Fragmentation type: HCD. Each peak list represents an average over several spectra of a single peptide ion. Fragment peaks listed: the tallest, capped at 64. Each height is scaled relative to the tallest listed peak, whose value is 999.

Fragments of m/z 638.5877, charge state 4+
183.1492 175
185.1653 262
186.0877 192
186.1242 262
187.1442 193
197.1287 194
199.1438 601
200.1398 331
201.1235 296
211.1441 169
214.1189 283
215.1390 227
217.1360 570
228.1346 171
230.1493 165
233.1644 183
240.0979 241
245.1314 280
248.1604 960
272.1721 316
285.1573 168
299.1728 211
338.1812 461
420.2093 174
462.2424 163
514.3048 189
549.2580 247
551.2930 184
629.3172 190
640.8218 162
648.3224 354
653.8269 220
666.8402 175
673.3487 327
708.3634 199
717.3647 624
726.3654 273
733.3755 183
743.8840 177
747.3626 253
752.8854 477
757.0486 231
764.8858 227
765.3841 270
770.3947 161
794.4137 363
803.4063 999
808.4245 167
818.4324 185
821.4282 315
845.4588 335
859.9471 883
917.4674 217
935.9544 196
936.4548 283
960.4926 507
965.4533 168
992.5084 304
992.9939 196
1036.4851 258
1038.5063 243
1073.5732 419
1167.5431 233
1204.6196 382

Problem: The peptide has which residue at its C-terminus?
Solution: Lysine [K].

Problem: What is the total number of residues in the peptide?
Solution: Residue count: 23.

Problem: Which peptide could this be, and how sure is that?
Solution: VAIANVLKEEGFIEDFKVEGDTK (very strong)

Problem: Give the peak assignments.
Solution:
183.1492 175 ?
185.1653 262 ?
186.0877 192 ?
186.1242 262 ?
187.1442 193 ?
197.1287 194 ?
199.1438 601 ?
200.1398 331 ?
201.1235 296 ?
211.1441 169 ?
214.1189 283 ?
215.1390 227 ?
217.1360 570 ?
228.1346 171 ?
230.1493 165 y2-H2O
233.1644 183 ?
240.0979 241 ?
245.1314 280 ?
248.1604 960 y2
272.1721 316 ?
285.1573 168 ?
299.1728 211 ?
338.1812 461 ?
420.2093 174 y4
462.2424 163 y8++
514.3048 189 ?
549.2580 247 y5
551.2930 184 ?
629.3172 190 ?
640.8218 162 y11++
648.3224 354 y6
653.8269 220 ?
666.8402 175 ?
673.3487 327 ?
708.3634 199 ?
717.3647 624 ?
726.3654 273 ?
733.3755 183 ?
743.8840 177 ?
747.3626 253 ?
752.8854 477 ?
757.0486 231 ?
764.8858 227 ?
765.3841 270 ?
770.3947 161 ?
794.4137 363 y21+++
803.4063 999 ?
808.4245 167 ?
818.4324 185 ?
821.4282 315 ?
845.4588 335 ?
859.9471 883 ?
917.4674 217 ?
935.9544 196 y16++
936.4548 283 y16++ iso1
960.4926 507 ?
965.4533 168 ?
992.5084 304 y17++
992.9939 196 y17++ iso1
1036.4851 258 ?
1038.5063 243 y9
1073.5732 419 ?
1167.5431 233 y10
1204.6196 382 ?

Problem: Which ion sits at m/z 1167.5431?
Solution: The peak at m/z 1167.5431 is assigned to y10, which represents the last 10 residues (EDFKVEGDTK), charge 1+.

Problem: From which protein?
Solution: Small ribosomal subunit protein uS8 (rpsH, P0A7W7), residues 34 to 56.

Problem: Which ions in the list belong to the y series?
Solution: y2, y4, y5, y6, y8, y9, y10, y11, y16, y17 and y21.